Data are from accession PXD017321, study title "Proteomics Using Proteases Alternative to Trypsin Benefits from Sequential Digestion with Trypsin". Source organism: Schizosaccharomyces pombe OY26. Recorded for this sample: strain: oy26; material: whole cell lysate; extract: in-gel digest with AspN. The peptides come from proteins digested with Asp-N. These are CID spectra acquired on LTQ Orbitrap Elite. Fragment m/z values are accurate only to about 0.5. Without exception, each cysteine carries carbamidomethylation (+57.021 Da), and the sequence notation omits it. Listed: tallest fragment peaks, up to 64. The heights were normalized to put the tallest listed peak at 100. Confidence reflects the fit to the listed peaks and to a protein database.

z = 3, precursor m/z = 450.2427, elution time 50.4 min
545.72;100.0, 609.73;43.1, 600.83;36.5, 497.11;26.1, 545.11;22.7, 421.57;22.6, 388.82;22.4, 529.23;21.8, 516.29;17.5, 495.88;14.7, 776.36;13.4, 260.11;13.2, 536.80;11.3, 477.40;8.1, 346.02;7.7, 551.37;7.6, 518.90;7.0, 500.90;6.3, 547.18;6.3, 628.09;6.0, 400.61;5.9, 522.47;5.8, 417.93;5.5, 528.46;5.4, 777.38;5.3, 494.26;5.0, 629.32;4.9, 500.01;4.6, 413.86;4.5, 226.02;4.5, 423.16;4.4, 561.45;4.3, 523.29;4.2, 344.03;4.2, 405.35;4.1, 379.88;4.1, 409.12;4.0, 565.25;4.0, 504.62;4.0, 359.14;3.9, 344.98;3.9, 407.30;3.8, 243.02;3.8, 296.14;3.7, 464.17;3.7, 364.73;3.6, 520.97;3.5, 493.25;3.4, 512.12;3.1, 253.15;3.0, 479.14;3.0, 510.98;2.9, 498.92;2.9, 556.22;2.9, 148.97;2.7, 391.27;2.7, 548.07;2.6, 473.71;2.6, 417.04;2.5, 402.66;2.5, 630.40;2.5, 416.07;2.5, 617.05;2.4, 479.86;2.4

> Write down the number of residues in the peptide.
Number of residues: 12.

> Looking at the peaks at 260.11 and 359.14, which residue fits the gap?
The peaks are 99.03 apart, matching valine (V) with residue mass 99.07.

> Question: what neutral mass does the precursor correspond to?
1347.706 Da, the result of (m/z minus 1.00728) times 3.

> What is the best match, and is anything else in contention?
MQVTIPKSTSKE
Posterior probability: 99%

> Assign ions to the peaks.
260.11 (b2), 359.14 (b3), 388.82 (y7++), 464.17 (y4), 495.88 (y9++), 545.72 (y10++), 551.37 (y5), 609.73 (y11++), 776.36 (y7), 777.38 (y7 isotope)